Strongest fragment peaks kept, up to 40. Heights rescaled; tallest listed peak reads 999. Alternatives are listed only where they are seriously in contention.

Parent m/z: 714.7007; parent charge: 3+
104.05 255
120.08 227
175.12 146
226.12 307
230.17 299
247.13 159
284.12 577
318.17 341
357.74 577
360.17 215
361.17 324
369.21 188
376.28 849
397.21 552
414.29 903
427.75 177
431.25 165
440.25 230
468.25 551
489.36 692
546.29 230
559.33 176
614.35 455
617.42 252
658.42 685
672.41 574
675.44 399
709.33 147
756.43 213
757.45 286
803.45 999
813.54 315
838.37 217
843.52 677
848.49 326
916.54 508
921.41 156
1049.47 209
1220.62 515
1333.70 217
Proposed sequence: (tmt)-SELLMIIQM(ox)ETQSSMR
Probability: 0.90
Calculated mass: 2141.0733 Da; Share of listed intensity explained: 24%; Backbone bonds with an ion: 7 of 15; Precursor neutral mass: 2141.080 Da; Residues whose order the peaks leave open: S1-L3, I7-M9, T11-M15
Marked peaks: Imm-M = 104.05 | y1 = 175.12 | cleaved tag = 230.17 | b3 = 559.33 | b4 = 672.41 | y6 = 709.33 | b5 = 803.45 | y7 = 838.37 | b6 = 916.54 | y8-CH4SO = 921.41 | y9-CH4SO = 1049.47

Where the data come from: The sample was taken from Rattus norvegicus. Conditions of this sample: material: adenohypophysis; multiplexed conditions: negative control and GnRH (gonadorelin) treated. The protease used was trypsin. MS/MS on Q Exactive HF, fragmentation by HCD.